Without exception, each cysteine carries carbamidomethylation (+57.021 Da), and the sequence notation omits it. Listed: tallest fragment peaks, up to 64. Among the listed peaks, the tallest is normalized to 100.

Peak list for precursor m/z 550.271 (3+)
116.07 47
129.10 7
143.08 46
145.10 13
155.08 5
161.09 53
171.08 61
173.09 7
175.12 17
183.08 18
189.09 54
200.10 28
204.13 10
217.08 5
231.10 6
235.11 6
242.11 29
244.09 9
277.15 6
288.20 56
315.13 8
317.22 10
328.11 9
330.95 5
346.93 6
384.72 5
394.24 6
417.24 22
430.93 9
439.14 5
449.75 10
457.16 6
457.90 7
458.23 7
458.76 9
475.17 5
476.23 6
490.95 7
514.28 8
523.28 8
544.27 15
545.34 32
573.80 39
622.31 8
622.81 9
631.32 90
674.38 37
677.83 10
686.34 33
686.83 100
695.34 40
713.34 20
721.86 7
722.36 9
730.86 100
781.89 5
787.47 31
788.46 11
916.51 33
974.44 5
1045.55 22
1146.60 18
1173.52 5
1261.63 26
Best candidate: STAQDTEELEKEIR
Certainty: 0.99
Mods: none
Molecular formula: C67H113N19O29
Calculated mass: 1647.7952 Da
Matched intensity: 79%
Backbone bonds with an ion: 12 of 13
Taxon: Homo sapiens
Measured neutral mass: 1647.791 Da
Order not fixed by the main ion series: S1-T2
Fragment ions: internal-TA-CO (145.10); internal-TA-H2O (155.08); a(2) (161.09); b(2)-H2O (171.08); internal-TA (173.09); y(1) (175.12); b(2) (189.09); internal-AQ (200.10); internal-DT (217.08); internal-TE (231.10); b(3)-H2O (242.11); internal-QD (244.09); y(2) (288.20); internal-AQD (315.13); y(6)^2 (394.24); y(3) (417.24); y(7)-H2O^2 (449.75); y(7)^2 (458.76); internal-DTEE (475.17); y(8)-H2O^2 (514.28); y(8)^2 (523.28); prec-H2O^3 (544.27); y(4) (545.34); y(9)^2 (573.80); y(10)-H2O^2 (622.31); y(10)-NH3^2 (622.81); y(10)^2 (631.32); y(5) (674.38); y(11)-H2O^2 (686.34); y(11)-NH3^2 (686.83); y(11)^2 (695.34); y(12)-H2O^2 (721.86); y(12)-NH3^2 (722.36); y(12)^2 (730.86); y(6) (787.47); y(7) (916.51); y(8) (1045.55); y(9) (1146.60); y(10) (1261.63)

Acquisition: Organism(s): Homo sapiens. The technique used to fragment the peptides was HCD.